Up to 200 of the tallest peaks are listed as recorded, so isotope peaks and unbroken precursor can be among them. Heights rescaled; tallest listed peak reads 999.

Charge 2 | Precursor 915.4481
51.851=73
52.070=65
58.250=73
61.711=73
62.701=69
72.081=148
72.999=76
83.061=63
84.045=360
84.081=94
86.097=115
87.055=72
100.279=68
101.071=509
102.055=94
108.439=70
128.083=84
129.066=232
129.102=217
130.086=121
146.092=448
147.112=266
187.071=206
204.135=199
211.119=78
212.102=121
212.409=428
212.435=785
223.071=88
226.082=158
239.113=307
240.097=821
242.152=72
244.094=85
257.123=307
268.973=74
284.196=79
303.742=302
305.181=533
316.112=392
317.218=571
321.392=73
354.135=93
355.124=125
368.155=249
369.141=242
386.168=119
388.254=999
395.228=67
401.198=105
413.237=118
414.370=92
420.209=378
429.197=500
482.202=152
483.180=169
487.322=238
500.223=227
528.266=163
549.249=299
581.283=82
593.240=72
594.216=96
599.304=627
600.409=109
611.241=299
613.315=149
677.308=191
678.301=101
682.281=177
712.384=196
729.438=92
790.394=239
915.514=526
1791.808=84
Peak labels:
immonium V	72.081
immonium E-H2O	84.045
immonium K-NH3	84.081
immonium L/I	86.097
immonium N	87.055
a1	101.071
immonium E	102.055
y1-H2O	129.102
y1-NH3	130.086
y1	147.112
b2-H2O	239.113
b2-NH3	240.097
b2	257.123
y3	305.181
b3-H2O	368.155
b3-NH3	369.141
b3	386.168
internal AELV	413.237
y4	420.209
b4-H2O	482.202
b4-NH3	483.180
y5	549.249
b5-NH3	611.241
y6	677.308
b6-NH3	682.281
y7	790.394
Peptide call: QQENQAELVLQEDGTK
Confidence in the match: near certain
Other contenders: -
Mods: none
Mass error: +0.7 ppm
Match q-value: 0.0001
Organism: Fructobacillus tropaeoli
Stretches of unproven order: N4-V9, G14-T15

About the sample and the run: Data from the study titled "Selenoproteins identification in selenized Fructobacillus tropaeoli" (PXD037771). Material from Fructobacillus tropaeoli was analysed. Digestion of the proteins employed trypsin. Precursors were fragmented using HCD; instrument: Q Exactive HF.